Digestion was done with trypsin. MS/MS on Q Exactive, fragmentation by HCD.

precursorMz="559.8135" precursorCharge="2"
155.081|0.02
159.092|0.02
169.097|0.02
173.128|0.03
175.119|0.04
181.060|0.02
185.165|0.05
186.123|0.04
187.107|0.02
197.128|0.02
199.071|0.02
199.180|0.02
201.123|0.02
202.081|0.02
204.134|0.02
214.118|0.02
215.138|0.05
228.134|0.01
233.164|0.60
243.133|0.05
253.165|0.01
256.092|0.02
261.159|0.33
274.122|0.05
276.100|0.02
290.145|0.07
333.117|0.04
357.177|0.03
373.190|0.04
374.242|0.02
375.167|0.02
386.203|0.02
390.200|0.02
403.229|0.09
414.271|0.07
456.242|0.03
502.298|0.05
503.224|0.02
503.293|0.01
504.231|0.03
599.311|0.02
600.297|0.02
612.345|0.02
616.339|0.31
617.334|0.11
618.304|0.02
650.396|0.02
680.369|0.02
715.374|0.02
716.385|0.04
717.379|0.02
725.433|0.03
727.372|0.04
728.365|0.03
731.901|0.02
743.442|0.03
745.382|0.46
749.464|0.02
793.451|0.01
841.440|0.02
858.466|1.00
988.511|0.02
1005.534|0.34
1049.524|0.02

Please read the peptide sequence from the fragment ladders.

Charge 2+ and m/z 559.8135 put the neutral mass of the precursor at 1117.612 Da.

Start at 19.018 (water plus a proton) and follow the y series from the C-terminus:
y2 290.145: +271.127 = possibly D + R (order not shown)
y3 403.229: +113.084 = L/I
y4 502.298: +99.069 = V
y5 616.339: +114.041 = N
y6 745.382: +129.043 = E
y7 858.466: +113.084 = L/I
y8 1005.534: +147.068 = F
Last y ion to whole peptide (MH+): 113.09 = L/I

The b series goes from the N-terminus, and its starting value is a proton (1.007):
b2 261.159: +260.152 = possibly F + L/I (order not shown)
b3 374.242: +113.083 = L/I

So far the sequence reads LFLENVL<271.127>, with masses in place of the unread parts. L = Leu or Ile.

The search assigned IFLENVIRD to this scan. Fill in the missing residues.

Gap 271.127 -> RD (271.128)
The whole peptide comes to 1117.613 Da, against 1117.612 measured.

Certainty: 0.99
What each peak is: 186.123 = NV-CO internal, 214.118 = NV internal, 215.138 = LE-CO internal, 233.164 = a2, 243.133 = LE internal, 261.159 = b2, 290.145 = y2, 357.177 = LEN internal, 373.190 = y6²⁺, 374.242 = b3, 386.203 = y3-NH3, 390.200 = FLE internal, 403.229 = y3, 456.242 = LENV internal, 502.298 = y4, 600.297 = b5-NH3, 616.339 = y5, 727.372 = y6-H2O, 745.382 = y6, 841.440 = y7-NH3, 858.466 = y7, 988.511 = y8-NH3, 1005.534 = y8